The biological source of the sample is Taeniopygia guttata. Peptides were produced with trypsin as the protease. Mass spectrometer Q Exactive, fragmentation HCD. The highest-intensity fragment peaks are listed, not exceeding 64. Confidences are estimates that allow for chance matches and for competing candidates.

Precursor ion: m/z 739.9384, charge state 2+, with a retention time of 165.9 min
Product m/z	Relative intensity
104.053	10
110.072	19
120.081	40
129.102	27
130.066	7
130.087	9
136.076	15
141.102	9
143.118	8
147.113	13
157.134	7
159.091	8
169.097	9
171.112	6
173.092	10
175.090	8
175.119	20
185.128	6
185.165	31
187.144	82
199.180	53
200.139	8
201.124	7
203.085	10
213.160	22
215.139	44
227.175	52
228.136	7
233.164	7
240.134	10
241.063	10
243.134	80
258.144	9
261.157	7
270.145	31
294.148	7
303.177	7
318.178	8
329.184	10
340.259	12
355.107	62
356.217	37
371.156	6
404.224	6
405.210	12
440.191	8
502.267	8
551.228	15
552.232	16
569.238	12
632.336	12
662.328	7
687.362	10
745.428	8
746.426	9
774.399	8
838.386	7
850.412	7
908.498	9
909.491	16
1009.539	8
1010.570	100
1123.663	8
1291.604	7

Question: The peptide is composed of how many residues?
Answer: 13 residues long.

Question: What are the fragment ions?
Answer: y1 at 175.119 | y2 at 303.177 | y4 at 502.267 | y9 at 1010.570 | y10 at 1123.663 | b2 at 243.134 | b3 at 356.217 | a2 at 215.139

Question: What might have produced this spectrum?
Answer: LEILPANLIQAQR
Confidence: 99%

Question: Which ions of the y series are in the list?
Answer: y1, y2, y4, y9 and y10.

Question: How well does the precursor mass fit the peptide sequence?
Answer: The m/z calculates to 739.9381, so the error is +0.4 ppm.

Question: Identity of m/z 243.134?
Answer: For m/z 243.134, the assignment is b2: the first 2 residues (LE), charge 1+.

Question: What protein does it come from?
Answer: 6-phosphogluconate dehydrogenase, decarboxylating (PGD, A0A674GZQ8), residues 461 to 473.